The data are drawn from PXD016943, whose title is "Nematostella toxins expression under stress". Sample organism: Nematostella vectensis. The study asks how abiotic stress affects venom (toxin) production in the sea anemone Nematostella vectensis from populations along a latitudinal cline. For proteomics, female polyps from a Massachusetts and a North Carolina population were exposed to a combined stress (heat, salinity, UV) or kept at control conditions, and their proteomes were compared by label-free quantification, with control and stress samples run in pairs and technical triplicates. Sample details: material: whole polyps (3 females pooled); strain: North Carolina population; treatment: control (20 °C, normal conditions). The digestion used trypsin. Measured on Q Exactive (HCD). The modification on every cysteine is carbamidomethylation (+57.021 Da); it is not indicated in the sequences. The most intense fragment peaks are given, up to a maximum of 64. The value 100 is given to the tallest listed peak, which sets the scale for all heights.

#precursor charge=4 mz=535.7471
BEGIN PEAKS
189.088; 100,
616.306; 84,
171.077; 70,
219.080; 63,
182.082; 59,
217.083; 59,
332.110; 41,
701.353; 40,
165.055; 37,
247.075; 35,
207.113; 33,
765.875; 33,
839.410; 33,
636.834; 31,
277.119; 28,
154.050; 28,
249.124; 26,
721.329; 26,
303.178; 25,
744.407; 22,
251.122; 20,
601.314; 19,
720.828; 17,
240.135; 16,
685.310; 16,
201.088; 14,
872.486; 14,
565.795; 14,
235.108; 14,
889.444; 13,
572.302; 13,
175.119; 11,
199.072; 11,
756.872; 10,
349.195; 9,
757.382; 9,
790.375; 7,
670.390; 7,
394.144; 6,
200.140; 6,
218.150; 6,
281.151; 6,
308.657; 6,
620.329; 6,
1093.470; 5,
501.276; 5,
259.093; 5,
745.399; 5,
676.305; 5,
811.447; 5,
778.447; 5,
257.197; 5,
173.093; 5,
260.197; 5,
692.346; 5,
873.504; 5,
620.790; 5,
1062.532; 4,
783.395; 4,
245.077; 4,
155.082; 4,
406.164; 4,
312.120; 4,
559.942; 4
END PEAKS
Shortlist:
- SEDMFEEAAEEKKPSEQR (near certain)
PTMs: none | Mass error: +7.8 ppm | Bonds covered: 13 of 17 | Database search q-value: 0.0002 | From protein: Large ribosomal subunit protein eL6 (NEMVEDRAFT_v1g236919, A7S4S4) | Order not fixed by the main ion series: S1-E2, E11-K12, P14-E16
Interpreted peaks:
173.093 int EA-28
175.119 y_1
189.088 a_2
199.072 b_2-18
201.088 int EA
217.083 b_2
219.080 int DM-28
245.077 int ED
247.075 int DM
249.124 int FE-28
251.122 y_4-18^2
257.197 int KK
259.093 int EE
277.119 int FE
303.178 y_2
308.657 y_5^2
332.110 b_3
394.144 int DMF
406.164 int FEE
501.276 y_8^2
559.942 y_14^3
565.795 y_9^2
601.314 y_10^2
616.306 y_5
636.834 y_11^2
692.346 y_12-18^2
701.353 y_12^2
744.407 y_6
756.872 y_13-18^2
765.875 y_13^2
839.410 y_14^2